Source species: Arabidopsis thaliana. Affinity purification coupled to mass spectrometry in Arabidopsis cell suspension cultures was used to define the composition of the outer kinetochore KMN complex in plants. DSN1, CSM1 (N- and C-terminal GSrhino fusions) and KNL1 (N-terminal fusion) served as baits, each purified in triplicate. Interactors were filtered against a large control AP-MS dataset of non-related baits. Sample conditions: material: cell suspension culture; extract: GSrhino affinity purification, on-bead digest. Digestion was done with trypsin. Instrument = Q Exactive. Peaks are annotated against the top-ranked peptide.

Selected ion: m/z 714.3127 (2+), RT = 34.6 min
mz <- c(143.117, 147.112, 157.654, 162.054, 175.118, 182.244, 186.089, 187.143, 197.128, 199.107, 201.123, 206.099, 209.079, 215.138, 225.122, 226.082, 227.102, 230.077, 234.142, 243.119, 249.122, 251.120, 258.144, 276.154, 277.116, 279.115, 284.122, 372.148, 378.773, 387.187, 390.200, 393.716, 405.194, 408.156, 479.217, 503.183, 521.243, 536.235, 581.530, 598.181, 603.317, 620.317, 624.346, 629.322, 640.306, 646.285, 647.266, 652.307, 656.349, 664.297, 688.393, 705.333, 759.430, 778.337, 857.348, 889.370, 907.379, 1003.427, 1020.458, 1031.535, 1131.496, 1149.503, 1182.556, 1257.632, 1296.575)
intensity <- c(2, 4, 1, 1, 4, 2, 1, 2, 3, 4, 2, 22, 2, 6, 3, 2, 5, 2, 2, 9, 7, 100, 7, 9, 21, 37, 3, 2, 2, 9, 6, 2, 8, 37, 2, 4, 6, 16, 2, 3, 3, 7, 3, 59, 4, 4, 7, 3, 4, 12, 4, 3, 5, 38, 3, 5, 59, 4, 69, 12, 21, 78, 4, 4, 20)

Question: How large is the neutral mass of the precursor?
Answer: Evaluating 2 × (m/z − 1.00728) gives 1426.611 Da.

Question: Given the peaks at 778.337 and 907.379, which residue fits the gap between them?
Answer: Peak-to-peak difference 129.042; matches glutamate (E), residue mass 129.043.

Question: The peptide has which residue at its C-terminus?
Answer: That is lysine (K).

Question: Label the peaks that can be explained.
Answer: 147.112 (y1 +K), 276.154 (y2 +E), 405.194 (y3 +E), 536.235 (y4 +M), 664.297 (y5 +Q), 778.337 (y6 +N), 907.379 (y7 +E), 1020.458 (y8 +L), 1149.503 (y9 +E), 1296.575 (y10 +F), 279.115 (b2 +MF), 408.156 (b3 +E), 521.243 (b4 +L), 258.144 (y2-H2O), 387.187 (y3-H2O), 646.285 (y5-H2O), 647.266 (y5-NH3), 889.370 (y7-H2O), 1003.427 (y8-NH3), 1131.496 (y9-H2O), 251.120 (a2), 249.122 (int. FE-CO), 277.116 (int. FE), 372.148 (int. ENQ), 390.200 (int. FEL)

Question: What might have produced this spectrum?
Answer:
* MFELENQMEEK (99%)